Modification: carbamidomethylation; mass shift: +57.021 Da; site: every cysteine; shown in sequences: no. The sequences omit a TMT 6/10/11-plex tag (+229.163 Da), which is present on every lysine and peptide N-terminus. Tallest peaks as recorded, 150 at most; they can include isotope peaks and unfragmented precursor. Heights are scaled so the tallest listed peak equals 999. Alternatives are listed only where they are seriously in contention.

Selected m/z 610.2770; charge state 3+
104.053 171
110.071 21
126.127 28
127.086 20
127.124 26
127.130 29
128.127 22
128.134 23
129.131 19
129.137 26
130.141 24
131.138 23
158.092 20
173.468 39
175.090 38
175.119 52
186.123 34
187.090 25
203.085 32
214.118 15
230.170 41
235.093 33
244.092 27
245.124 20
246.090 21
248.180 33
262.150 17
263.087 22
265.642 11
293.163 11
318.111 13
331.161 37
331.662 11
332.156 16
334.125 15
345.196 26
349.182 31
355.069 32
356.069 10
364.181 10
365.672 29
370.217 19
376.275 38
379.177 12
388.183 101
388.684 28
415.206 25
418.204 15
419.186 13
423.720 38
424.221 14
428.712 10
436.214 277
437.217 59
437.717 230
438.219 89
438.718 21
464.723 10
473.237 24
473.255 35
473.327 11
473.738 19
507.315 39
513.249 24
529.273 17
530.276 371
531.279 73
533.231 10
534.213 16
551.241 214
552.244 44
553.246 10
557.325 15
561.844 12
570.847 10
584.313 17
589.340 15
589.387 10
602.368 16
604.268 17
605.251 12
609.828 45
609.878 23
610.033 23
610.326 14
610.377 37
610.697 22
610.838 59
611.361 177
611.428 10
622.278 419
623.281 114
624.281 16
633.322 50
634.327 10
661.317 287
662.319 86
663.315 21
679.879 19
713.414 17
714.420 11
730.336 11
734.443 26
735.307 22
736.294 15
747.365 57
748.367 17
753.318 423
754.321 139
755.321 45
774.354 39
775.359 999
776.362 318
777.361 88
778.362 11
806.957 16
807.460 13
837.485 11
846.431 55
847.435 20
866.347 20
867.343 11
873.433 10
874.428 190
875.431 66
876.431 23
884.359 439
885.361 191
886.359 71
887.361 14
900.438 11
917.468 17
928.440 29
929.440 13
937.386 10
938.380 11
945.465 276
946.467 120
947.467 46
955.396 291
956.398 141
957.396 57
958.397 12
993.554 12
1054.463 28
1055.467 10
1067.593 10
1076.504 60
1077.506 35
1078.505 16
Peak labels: 175.119 -> y1, 262.150 -> y2, 349.182 -> y3, 436.214 -> y4, 551.241 -> y5, 622.278 -> y6, 753.318 -> y7, 884.359 -> y8, 955.396 -> y9, 1054.463 -> y10, 345.196 -> b1, 473.255 -> b2, 530.276 -> b3, 661.317 -> b4, 775.359 -> b5, 874.428 -> b6, 945.465 -> b7, 1076.504 -> b8, 158.092 -> y1-NH3, 245.124 -> y2-NH3, 332.156 -> y3-NH3, 418.204 -> y4-H2O, 419.186 -> y4-NH3, 533.231 -> y5-H2O, 534.213 -> y5-NH3, 605.251 -> y6-NH3, 735.307 -> y7-H2O, 736.294 -> y7-NH3, 866.347 -> y8-H2O, 937.386 -> y9-H2O, 513.249 -> b3-NH3, 928.440 -> b7-NH3, 633.322 -> a4, 747.365 -> a5, 846.431 -> a6, 917.468 -> a7, 604.268 -> p-H2O+++, 175.090 -> int. AM-CO, 186.123 -> int. NV-CO, 203.085 -> int. AM, 214.118 -> int. NV, 235.093 -> int. MM-CO, 246.090 -> int. MN, 263.087 -> int. MM, 318.111 -> int. MAD, 334.125 -> int. AMM, 104.053 -> imm(M), 230.170 -> whole tag, 126.127 -> reporter ion, 127.124 -> reporter ion, 127.130 -> reporter ion, 128.127 -> reporter ion, 128.134 -> reporter ion, 129.131 -> reporter ion, 129.137 -> reporter ion, 130.141 -> reporter ion, 131.138 -> reporter ion, 437.217 -> y4 isotope, 531.279 -> b3 isotope, 552.244 -> y5 isotope, 553.246 -> y5 2nd isotope, 623.281 -> y6 isotope, 624.281 -> y6 2nd isotope, 634.327 -> a4 isotope, 662.319 -> b4 isotope, 748.367 -> a5 isotope, 754.321 -> y7 isotope, 755.321 -> y7 2nd isotope, 776.362 -> b5 isotope, 777.361 -> b5 2nd isotope, 778.362 -> b5 3rd isotope, 847.435 -> a6 isotope, 867.343 -> y8-H2O isotope, 875.431 -> b6 isotope, 876.431 -> b6 2nd isotope, 885.361 -> y8 isotope, 886.359 -> y8 2nd isotope, 887.361 -> y8 3rd isotope, 929.440 -> b7-NH3 isotope, 946.467 -> b7 isotope, 947.467 -> b7 2nd isotope, 956.398 -> y9 isotope, 957.396 -> y9 2nd isotope, 958.397 -> y9 3rd isotope, 1055.467 -> y10 isotope, 1077.506 -> b8 isotope, 1078.505 -> b8 2nd isotope
Shortlist:
#1 DQGMNVAMMADSSSR (high)
Modifications: only the fixed ones; Formula: C68[13C]4H122N21[15N]O27S3; Calculated monoisotopic mass: 1827.8116 Da; Mass error: -1.4 ppm; Share of listed intensity explained: 80%; Bonds covered: 14 of 14; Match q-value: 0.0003; Protein: V-type proton ATPase catalytic subunit A (CTHT_0027860, G0S792); Taxon: Chaetomium thermophilum; Observed mass: 1827.809 Da; Order not shown by the fragments: none

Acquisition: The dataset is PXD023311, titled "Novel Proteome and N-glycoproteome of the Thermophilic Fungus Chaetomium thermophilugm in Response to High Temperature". Sample organism: Thermochaetoides thermophila. Sample details: strain: CGMCC 3.17990; material: mycelium; medium: CCM medium; time: 3 days growth; temperature: 30, 50 and 55 °C mixed in one TMT set; fraction: 12. Peptides were generated by digestion with trypsin. For these measurements the instrument was Q Exactive Plus and fragmentation was done by HCD.